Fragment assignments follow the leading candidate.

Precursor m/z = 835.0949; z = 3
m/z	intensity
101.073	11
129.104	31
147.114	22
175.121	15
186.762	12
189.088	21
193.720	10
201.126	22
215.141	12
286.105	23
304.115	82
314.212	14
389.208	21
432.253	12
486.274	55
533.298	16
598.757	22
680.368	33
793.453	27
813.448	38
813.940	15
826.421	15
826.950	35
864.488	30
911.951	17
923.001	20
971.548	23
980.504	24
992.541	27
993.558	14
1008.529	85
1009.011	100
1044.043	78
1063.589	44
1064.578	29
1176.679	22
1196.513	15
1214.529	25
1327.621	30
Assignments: 147.114 y1 +K, 432.253 y4 +EGV, 533.298 y5 +T, 680.368 y6 +F, 793.453 y7 +I, 864.488 y8 +A, 992.541 y9 +Q, 1063.589 y10 +A, 1176.679 y11 +L, 1008.529 y20^2+, 1044.043 y21^2+ +A, 189.088 b2 +TS, 304.115 b3 +D, 1214.529 b13, 1327.621 b14 +I, 129.104 y1-H2O, 286.105 b3-H2O, 1196.513 b13-H2O, 215.141 int. TI, 101.073 Imm-Q
Proposed peptide: TSDIAGDGTTTATILAQAIFTEGVK plus a sodium ion in place of a proton (+21.982 Da), site not determined (prob. 90%)
Source protein: Chaperonin GroEL (groL, A0A4V0YRB5) | Observed mass: 2502.263 Da

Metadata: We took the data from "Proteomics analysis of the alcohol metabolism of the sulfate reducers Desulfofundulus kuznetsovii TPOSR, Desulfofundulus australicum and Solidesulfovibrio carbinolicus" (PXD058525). Sample details: material: cells; genotype: wild type; treatment: electron donor: methanol; dose: 20 mM; medium: sulfate basal medium with cobalt and vitamin B12; time: mid-exponential phase. enzyme=trypsin. Acquired on Orbitrap Exploris 480 with HCD.